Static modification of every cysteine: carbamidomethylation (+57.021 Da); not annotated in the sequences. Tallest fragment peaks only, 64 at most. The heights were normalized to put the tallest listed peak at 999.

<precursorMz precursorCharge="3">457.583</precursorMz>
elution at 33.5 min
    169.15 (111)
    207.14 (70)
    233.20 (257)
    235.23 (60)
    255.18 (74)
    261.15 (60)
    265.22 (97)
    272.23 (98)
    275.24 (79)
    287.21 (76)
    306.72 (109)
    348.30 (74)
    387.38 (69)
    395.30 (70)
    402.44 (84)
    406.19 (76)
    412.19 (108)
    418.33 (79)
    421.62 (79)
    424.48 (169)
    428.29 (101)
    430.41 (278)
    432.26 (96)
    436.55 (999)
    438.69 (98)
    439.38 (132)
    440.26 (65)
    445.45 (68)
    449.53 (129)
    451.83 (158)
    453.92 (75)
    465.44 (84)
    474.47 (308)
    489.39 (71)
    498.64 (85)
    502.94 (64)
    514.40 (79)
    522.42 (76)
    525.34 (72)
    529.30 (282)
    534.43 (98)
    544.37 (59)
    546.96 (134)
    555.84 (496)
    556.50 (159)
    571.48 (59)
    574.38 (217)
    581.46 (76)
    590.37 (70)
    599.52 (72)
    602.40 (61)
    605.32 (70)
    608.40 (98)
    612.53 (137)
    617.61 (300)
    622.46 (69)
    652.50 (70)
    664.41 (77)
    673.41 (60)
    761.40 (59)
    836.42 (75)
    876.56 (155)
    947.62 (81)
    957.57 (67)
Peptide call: M[Oxidation]IYASSKDAIKK (65%); alternatively M[Oxidation]IYASSKDALKK (30%)
Leucine and isoleucine cannot be told apart here.
Precursor neutral mass: 1369.727 Da
Fragment assignments (top candidate):
a2 233.20
b2 261.15
y2 275.24
y7++ 395.30
b3-H2O 406.19
y8++ 438.69
p-H2O+++ 451.83
y9-H2O++ 465.44
y9++ 474.47
y10-H2O++ 546.96
y10++ 555.84
y5 574.38
y11++ 612.53
y8 876.56
y9 947.62

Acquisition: Sample from Pogona vitticeps. The digesting enzyme was trypsin. Instrument | Orbitrap Fusion Lumos. The fragment scans are low resolution (about ±0.5 m/z).